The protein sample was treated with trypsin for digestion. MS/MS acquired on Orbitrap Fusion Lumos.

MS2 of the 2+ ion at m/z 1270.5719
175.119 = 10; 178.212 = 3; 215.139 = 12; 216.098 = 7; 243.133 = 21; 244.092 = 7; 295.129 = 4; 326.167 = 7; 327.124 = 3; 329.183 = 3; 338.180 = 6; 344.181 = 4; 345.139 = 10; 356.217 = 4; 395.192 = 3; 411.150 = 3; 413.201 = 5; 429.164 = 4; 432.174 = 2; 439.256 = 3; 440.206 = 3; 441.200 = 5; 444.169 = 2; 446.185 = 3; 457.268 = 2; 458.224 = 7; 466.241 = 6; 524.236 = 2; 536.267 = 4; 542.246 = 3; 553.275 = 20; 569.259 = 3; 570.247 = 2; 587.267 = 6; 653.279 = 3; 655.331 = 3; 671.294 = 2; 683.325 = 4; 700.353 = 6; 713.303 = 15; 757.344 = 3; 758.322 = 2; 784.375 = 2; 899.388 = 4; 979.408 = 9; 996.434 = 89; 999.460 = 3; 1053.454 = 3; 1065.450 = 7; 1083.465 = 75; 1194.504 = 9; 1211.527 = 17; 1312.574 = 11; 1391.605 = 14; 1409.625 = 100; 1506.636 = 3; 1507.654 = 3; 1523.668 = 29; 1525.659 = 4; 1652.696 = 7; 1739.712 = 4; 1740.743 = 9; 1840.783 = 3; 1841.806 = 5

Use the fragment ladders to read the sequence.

A neutral mass of 2539.129 Da follows from the precursor at m/z 1270.5719 with charge 2+.

From a start of water plus a proton (19.018), the y ions read from the C-terminal end:
y1 175.119: +156.101 = R
y2 338.180: +163.061 = Y
y3 466.241: +128.061 = Q
y4 553.275: +87.034 = S
y5 713.303: +160.028 = C(+57.02)
y6 899.388: +186.085 = W
y7 996.434: +97.046 = P
y8 1083.465: +87.031 = S
y9 1211.527: +128.062 = Q
y10 1312.574: +101.047 = T
y11 1409.625: +97.051 = P
y12 1523.668: +114.043 = N
y13 1652.696: +129.028 = E
y15 1840.783: +188.087 = a mass that would fit S + T
From the last y ion up to MH+: 699.35 = an unassigned stretch

b series, N-terminal end first, starting from the mass of a proton (1.007):
b2 243.133: +242.126 = a mass that would fit E + L/I, or K + N
b3 356.217: +113.084 = L/I
b4 457.268: +101.051 = T
b6 700.353: +243.085 = a mass that would fit D + Q, or E + N, or G + W

That gives <242.126>LT<243.085><188.087>ENPTQSPWC[+57.0215]SQYR; these steps do not settle the rest. Read L as L or I.

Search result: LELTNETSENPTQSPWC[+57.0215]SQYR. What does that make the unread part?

LE accounts for the 242.126 gap (calc. 242.127).
NE accounts for the 243.085 gap (calc. 243.086).
TS accounts for the 188.087 gap (calc. 188.080).
Calculated mass 2539.129 Da; observed 2539.129 Da.

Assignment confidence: 0.99
What each peak is: 175.119 = y1, 338.180 = y2, 466.241 = y3, 553.275 = y4, 713.303 = y5, 899.388 = y6, 996.434 = y7, 1083.465 = y8, 1211.527 = y9, 1312.574 = y10, 1409.625 = y11, 1523.668 = y12, 1652.696 = y13, 1840.783 = y15, 243.133 = b2, 356.217 = b3, 457.268 = b4, 700.353 = b6, 979.408 = y7-NH3, 1065.450 = y8-H2O, 1194.504 = y9-NH3, 1391.605 = y11-H2O, 1506.636 = y12-NH3, 439.256 = b4-H2O, 683.325 = b6-NH3, 784.375 = b7-NH3, 999.460 = b9-H2O, 215.139 = a2, 216.098 = internal-TN, 244.092 = internal-NE, 329.183 = internal-LTN, 344.181 = internal-ELT, 345.139 = internal-TNE, 432.174 = internal-NETS, 444.169 = internal-PWC[+57.0215], 446.185 = internal-TNET, 458.224 = internal-ELTN